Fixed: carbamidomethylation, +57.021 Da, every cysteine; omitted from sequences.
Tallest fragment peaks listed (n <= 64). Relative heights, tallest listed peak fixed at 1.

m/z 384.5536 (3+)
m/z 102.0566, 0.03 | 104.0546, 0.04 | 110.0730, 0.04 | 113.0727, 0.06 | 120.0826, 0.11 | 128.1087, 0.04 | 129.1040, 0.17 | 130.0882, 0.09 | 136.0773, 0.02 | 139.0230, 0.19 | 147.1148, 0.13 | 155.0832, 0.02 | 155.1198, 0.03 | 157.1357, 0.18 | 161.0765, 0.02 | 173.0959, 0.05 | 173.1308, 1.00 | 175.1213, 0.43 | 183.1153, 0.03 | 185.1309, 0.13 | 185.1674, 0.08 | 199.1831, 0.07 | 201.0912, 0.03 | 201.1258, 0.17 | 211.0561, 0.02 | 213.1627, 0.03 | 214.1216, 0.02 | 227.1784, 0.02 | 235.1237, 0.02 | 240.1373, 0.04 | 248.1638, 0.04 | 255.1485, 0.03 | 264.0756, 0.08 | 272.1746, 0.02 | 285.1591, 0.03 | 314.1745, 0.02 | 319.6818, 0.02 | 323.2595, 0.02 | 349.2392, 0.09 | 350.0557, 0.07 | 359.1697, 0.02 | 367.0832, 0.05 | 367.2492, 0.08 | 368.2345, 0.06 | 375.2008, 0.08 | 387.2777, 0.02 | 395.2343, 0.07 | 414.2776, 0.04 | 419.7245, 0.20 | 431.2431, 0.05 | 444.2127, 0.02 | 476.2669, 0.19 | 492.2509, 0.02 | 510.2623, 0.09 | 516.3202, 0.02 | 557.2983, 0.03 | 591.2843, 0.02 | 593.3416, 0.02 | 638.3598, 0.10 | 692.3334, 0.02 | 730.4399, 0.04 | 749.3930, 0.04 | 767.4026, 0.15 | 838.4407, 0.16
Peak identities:
173.1308 a2
419.7245 y7 2+
476.2669 y8 2+
157.1357 internal LA-CO
129.1040 y1-H2O
201.1258 b2
838.4407 y7
767.4026 y6
147.1148 y1
185.1309 internal LA
120.0826 imm F
638.3598 y5
130.0882 y1-NH3
510.2623 y4
375.2008 y6-H2O 2+
395.2343 y3
199.1831 internal LL-CO
173.0959 internal AE-CO
749.3930 y6-H2O
248.1638 y2
201.0912 internal AE
102.0566 imm E
183.1153 b2-H2O
492.2509 y4-H2O
444.2127 internal AEKD
227.1784 internal LL
314.1745 internal LAE
319.6818 y5 2+
Peptide call: SLLAEKDFTK (confidence 0.99)
Explained intensity: 64% | Backbone bonds with an ion: 8 of 9 | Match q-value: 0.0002 | Protein: Ornithine carbamoyltransferase (argF, A0AAW9K323) | Location: 10-19 | Taxon: Carnobacterium maltaromaticum

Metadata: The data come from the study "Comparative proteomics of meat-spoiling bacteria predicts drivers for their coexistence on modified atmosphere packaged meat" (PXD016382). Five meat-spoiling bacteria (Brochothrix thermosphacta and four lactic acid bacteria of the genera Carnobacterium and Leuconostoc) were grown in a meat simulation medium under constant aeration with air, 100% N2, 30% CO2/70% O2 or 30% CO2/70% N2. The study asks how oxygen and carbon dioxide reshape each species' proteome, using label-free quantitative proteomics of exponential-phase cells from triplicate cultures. Peptides were produced with trypsin as the protease. Instrument and fragmentation method: Q Exactive HF-X, HCD.